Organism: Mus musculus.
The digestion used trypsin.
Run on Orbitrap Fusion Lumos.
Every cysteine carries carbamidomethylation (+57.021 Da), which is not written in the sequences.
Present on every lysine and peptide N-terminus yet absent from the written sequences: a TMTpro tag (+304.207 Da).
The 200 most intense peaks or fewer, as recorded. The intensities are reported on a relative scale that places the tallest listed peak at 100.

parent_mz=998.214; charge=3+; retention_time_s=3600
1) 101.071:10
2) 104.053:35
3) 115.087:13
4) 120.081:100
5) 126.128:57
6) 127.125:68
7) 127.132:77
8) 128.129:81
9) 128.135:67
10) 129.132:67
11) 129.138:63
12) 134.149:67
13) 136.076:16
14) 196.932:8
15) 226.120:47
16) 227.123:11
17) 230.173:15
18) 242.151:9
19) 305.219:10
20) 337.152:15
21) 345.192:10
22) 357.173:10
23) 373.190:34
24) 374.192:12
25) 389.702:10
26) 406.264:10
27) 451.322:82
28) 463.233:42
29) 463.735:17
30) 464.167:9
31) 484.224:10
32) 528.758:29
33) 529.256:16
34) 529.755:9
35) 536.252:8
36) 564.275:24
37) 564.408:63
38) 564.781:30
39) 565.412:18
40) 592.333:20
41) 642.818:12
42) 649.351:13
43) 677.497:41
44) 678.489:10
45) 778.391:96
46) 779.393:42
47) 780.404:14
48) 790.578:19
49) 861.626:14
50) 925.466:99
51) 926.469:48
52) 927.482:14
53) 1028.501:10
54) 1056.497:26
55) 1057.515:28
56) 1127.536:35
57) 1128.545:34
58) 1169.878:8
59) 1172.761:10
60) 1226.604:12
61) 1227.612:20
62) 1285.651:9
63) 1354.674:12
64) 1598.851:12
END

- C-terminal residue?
  That is lysine (K).

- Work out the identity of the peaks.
  y1 = 451.322; y2 = 564.408; y3 = 677.497; y4 = 790.578; y5 = 861.626; b1 = 406.264; b3 = 592.333; b4 = 649.351; b5 = 778.391; b6 = 925.466; b7 = 1056.497; b8 = 1127.536; b9 = 1226.604; b11 = 1354.674; internal PQ = 226.120; internal GAI = 242.151; internal PQF = 373.190; internal PQFY = 536.252; Imm-Q = 101.071; Imm-M = 104.053; Imm-F = 120.081; Imm-Y = 136.076; cleaved tag = 305.219; tag reporter = 126.128; tag reporter = 127.125; tag reporter = 127.132; tag reporter = 128.129; tag reporter = 128.135; tag reporter = 129.132; tag reporter = 129.138; tag reporter = 134.149; internal PQ M+1 = 227.123; internal PQF M+1 = 374.192; y2 M+1 = 565.412; b5 M+1 = 779.393; b6 M+1 = 926.469; b8 M+1 = 1128.545

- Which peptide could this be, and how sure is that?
  TADGEFMAVGAIEPQFYALLLK [probable]

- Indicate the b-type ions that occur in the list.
  b1, b3, b4, b5, b6, b7, b8, b9 and b11.